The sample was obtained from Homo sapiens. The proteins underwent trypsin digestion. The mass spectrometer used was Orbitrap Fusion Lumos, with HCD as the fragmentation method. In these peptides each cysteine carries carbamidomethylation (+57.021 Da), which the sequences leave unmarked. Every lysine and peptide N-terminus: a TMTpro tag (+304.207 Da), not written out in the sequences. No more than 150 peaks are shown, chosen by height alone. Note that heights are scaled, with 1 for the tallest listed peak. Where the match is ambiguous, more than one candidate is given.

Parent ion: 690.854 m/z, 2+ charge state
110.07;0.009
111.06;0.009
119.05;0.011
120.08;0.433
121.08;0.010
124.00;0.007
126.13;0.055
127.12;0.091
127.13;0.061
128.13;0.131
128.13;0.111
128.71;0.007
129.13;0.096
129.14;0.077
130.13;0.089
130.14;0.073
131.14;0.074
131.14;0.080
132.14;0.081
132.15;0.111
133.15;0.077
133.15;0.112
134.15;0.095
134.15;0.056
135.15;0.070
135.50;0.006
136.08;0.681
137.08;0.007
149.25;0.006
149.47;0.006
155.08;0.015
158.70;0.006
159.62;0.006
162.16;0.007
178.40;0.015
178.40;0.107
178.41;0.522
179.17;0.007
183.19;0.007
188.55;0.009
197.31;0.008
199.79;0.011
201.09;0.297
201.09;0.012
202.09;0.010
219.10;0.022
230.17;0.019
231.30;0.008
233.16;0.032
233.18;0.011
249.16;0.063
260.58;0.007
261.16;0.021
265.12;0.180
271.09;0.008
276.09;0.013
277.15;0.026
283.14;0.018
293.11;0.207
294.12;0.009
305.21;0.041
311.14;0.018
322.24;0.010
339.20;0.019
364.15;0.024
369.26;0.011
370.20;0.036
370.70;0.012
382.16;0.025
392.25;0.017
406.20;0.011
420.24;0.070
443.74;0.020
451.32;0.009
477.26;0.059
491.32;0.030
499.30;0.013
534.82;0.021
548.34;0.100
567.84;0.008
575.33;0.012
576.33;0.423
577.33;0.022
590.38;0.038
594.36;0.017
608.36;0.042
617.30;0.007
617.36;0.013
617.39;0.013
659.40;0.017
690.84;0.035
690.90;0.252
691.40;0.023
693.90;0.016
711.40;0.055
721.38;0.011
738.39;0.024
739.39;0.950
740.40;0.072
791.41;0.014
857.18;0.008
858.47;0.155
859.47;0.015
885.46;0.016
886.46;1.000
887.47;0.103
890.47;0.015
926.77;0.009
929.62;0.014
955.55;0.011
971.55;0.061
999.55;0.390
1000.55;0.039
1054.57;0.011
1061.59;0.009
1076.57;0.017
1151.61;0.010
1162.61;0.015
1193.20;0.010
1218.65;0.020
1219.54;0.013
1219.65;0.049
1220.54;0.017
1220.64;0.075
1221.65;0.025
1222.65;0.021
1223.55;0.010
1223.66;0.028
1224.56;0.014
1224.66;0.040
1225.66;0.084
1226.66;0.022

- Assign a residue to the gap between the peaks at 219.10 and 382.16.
  The gap is 163.06, which matches tyrosine (Y), residue mass 163.06.

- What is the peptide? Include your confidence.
  DGVYFLYEA, probability 0.99

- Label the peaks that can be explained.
  immonium F at 120.08, immonium F iso1 at 121.08, tag reporter at 126.13, tag reporter at 127.12, tag reporter at 127.13, tag reporter at 128.13, tag reporter at 128.13, tag reporter at 129.13, tag reporter at 129.14, tag reporter at 130.13, tag reporter at 130.14, tag reporter at 131.14, tag reporter at 131.14, tag reporter at 132.14, tag reporter at 132.15, tag reporter at 133.15, tag reporter at 133.15, tag reporter at 134.15, tag reporter at 134.15, tag reporter at 135.15, immonium Y at 136.08, immonium Y iso1 at 137.08, y2-H2O at 201.09, y2 at 219.10, int. FL-CO at 233.16, int. LY-CO at 249.16, int. FL at 261.16, int. YE-CO at 265.12, int. LY at 277.15, int. YF-CO at 283.14, int. YE at 293.11, int. YE iso1 at 294.12, tag ion at 305.21, int. YF at 311.14, y3-H2O at 364.15, y3 at 382.16, a1 at 392.25, int. LYE at 406.20, b1 at 420.24, b2 at 477.26, a3 at 548.34, b3 at 576.33, b3 iso1 at 577.33, a4 at 711.40, b4-H2O at 721.38, b4 at 739.39, b4 iso1 at 740.40, a5 at 858.47, a5 iso1 at 859.47, b5 at 886.46, b5 iso1 at 887.47, a6 at 971.55, b6 at 999.55, b6 iso1 at 1000.55, b7 at 1162.61

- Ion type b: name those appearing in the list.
  b1, b2, b3, b4, b5, b6 and b7.